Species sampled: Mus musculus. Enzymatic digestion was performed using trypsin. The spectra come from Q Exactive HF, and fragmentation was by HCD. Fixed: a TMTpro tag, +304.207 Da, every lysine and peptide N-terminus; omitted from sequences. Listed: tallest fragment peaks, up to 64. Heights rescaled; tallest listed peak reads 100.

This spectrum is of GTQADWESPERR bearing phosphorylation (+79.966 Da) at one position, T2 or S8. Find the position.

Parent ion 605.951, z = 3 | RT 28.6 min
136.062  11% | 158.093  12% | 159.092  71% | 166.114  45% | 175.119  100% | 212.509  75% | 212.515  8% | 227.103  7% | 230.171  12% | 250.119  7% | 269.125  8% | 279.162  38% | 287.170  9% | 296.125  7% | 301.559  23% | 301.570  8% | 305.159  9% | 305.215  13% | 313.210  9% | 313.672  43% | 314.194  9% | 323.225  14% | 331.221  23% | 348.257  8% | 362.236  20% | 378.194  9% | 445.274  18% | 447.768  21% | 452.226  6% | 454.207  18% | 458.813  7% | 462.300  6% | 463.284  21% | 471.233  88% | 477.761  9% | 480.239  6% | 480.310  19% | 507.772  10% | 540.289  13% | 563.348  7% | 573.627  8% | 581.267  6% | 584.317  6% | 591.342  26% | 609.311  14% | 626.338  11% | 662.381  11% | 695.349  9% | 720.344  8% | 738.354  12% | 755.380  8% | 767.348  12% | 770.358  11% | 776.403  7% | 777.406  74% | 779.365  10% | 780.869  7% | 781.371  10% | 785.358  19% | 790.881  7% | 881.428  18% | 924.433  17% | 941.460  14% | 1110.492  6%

It is on S8, making the peptide GTQADWES(ph)PERR. There is a fit between b2 at 463.284, b3 at 591.342 and b5 at 777.406 and S8, and none between b2 at 463.284, b3 at 591.342 and b5 at 777.406 and T2.

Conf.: near certain
Fragment assignments: {"158.093": "y1-17", "159.092": "immonium W", "166.114": "y2^2", "175.119": "y1", "227.103": "int PE", "279.162": "y4^2", "305.215": "whole tag", "313.210": "y2-18", "313.672": "y5-98^2", "314.194": "y2-17", "331.221": "y2", "362.236": "b1", "378.194": "y6-98^2", "445.274": "b2-18", "463.284": "b2", "471.233": "y7-98^2", "540.289": "y4-17", "563.348": "a3", "591.342": "b3", "626.338": "y5-98", "662.381": "b4", "755.380": "y6-98", "777.406": "b5", "941.460": "y7-98"}